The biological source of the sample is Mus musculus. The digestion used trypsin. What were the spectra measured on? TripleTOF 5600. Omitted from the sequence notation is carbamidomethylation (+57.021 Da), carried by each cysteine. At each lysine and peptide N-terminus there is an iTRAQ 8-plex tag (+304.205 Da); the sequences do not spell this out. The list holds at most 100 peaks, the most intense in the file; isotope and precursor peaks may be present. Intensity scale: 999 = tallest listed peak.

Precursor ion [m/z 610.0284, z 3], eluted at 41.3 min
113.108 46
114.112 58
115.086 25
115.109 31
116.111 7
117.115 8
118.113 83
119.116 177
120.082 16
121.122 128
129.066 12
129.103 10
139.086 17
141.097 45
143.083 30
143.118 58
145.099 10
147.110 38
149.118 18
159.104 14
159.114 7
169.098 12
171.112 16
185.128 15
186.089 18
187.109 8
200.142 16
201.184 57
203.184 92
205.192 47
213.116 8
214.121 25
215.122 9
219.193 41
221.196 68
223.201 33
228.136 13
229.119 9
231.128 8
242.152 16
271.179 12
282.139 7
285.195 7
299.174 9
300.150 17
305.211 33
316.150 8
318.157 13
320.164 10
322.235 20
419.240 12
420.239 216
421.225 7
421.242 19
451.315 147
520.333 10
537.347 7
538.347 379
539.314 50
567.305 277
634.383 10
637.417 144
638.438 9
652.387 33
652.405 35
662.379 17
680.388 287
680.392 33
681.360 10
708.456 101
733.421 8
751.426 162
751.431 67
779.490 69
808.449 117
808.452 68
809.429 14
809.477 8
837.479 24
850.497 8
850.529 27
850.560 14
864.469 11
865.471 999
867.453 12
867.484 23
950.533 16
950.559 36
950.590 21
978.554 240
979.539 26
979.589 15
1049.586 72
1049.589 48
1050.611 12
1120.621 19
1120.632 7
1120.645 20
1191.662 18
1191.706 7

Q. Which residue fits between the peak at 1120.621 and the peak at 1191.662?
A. The spacing of 71.041 matches alanine (A), whose residue mass is 71.037.

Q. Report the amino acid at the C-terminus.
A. Residue: lysine (K).

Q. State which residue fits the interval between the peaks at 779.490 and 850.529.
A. The gap comes to 71.039. The residue that fits is alanine (A), residue mass 71.037.

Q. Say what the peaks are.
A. y1 at 451.315, y2 at 538.347, y3 at 637.417, y4 at 708.456, y5 at 779.490, y6 at 850.529, b1 at 420.239, b2 at 567.305, b3 at 680.392, b4 at 751.431, b5 at 808.449, b6 at 865.471, b7 at 978.554, b8 at 1049.589, b9 at 1120.621, b10 at 1191.662, y2-H2O at 520.333, b3-H2O at 662.379, b4-H2O at 733.421, a2 at 539.314, a3 at 652.387, a6 at 837.479, a7 at 950.559, internal AG at 129.066, internal GI-CO at 143.118, internal GI at 171.112, internal LA at 185.128, internal AGG at 186.089, internal GGI at 228.136, internal LAG at 242.152, intact tag at 305.211, tag reporter at 113.108, tag reporter at 114.112, tag reporter at 115.109, tag reporter at 116.111, tag reporter at 117.115, tag reporter at 118.113, tag reporter at 119.116, tag reporter at 121.122, b1 iso1 at 421.242

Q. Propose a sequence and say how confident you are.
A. DFLAGGIAAAVSK
Probability: 99%

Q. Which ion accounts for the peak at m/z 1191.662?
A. What appears at m/z 1191.662 is b10, namely the first 10 residues (DFLAGGIAAA), charge 1+.

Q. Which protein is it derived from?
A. ADP/ATP translocase 1 (Slc25a4, P48962), residues 11 to 23.